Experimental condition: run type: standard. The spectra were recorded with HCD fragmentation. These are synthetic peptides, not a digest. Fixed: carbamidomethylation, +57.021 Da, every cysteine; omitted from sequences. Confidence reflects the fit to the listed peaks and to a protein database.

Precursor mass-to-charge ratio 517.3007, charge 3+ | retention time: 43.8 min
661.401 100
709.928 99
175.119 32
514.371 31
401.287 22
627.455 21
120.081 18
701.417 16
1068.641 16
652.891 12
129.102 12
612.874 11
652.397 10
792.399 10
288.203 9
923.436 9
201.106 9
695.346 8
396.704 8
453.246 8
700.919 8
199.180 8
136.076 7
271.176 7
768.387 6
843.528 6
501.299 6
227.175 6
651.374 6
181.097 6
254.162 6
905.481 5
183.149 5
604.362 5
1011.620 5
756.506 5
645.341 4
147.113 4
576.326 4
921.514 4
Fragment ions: 175.119: y1 +R, 288.203: y2 +L, 401.287: y3 +L, 514.371: y4 +L, 627.455: y5 +L, 843.528: y7 +SE, 1011.620: y9 +PA, 1068.641: y10 +G, 612.874: y11++ +R, 661.401: y12++ +P, 709.928: y13++ +P, 923.436: b9, 271.176: y2-NH3, 604.362: y11-NH3++, 652.397: y12-H2O++, 652.891: y12-NH3++, 700.919: y13-H2O++, 701.417: y13-NH3++, 201.106: a2, 199.180: int(LL-CO), 227.175: int(LL), 254.162: int(PR), 576.326: int(PPRGPA)
Match: MPPRGPASELLLLR
P(correct): 0.99
Precursor mass error: -0.5 ppm
Precursor neutral mass: 1548.880 Da
Stretches of unproven order: P6-A7, S8-E9